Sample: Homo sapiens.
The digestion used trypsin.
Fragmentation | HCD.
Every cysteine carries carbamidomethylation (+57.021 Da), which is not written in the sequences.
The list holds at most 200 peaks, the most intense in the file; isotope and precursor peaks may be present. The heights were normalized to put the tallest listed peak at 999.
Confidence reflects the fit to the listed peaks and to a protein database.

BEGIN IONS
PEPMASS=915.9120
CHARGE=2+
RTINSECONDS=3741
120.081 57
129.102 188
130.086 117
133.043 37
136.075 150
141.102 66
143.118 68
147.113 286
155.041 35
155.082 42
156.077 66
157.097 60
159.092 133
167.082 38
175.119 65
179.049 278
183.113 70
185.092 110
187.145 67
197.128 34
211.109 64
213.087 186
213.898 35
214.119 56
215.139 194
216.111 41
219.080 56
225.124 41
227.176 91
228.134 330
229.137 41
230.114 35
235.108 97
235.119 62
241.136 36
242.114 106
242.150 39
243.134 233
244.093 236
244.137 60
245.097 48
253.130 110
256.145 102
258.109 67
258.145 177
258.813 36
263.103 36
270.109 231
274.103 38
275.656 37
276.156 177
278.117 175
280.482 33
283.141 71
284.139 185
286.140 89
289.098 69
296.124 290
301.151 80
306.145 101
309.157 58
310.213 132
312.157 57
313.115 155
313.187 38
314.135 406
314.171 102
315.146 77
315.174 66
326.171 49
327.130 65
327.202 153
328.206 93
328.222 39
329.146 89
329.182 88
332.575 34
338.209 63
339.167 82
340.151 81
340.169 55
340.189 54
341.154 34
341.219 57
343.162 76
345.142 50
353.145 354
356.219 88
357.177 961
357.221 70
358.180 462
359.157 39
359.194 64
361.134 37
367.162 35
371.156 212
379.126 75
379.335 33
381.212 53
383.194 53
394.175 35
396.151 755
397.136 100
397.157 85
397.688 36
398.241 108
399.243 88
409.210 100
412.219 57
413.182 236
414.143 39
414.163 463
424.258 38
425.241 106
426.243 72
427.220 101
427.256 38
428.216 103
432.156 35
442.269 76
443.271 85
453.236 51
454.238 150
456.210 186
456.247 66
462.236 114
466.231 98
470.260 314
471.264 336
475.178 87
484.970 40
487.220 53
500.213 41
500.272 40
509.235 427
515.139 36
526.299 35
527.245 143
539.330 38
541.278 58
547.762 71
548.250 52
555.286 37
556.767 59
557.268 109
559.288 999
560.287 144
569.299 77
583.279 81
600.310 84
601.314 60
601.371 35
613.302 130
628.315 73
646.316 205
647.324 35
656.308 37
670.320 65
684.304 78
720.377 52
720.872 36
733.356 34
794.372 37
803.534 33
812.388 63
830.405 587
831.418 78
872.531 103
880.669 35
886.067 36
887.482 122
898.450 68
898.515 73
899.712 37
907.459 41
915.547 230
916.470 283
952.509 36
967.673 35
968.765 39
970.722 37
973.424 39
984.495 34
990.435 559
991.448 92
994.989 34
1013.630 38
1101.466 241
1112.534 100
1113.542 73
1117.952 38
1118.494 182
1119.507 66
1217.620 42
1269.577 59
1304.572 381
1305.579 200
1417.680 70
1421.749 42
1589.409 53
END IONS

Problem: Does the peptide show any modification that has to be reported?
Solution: Yes, it carries carbamylation on the N-terminus.

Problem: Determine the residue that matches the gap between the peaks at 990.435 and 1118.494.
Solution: A gap of 128.059 fits glutamine (Q), residue mass 128.059.

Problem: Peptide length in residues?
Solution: Residues: 15.

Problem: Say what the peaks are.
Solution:
559.288 y4
396.151 b4-H2O
830.405 y7
990.435 y8
414.163 b4
509.235 b5-H2O
314.135 int PDT
1304.572 y10
296.124 int PDT-H2O
147.113 y1
1101.466 y9-NH3
413.182 int PWE
646.316 y5
1305.579 y10 13C
129.102 y1-H2O
1118.494 y9
276.156 y2
258.145 y2-H2O
313.115 b3
560.287 y4 13C
527.245 b5
159.092 immonium W
613.302 int PDTLW
130.086 y1-NH3
462.236 y3
427.220 int PDTL
475.178 int WQC
397.157 b4-H2O 13C
628.315 y5-H2O
1119.507 y9 13C
812.388 y7-H2O
541.278 y4-H2O
500.213 int SPWE
133.043 immonium C(cam)
432.156 int CPSS
647.324 y5 13C
733.356 y6

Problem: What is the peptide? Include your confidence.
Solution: [Carbamyl]-GPDTLWQCPSSPWEK, probability 99%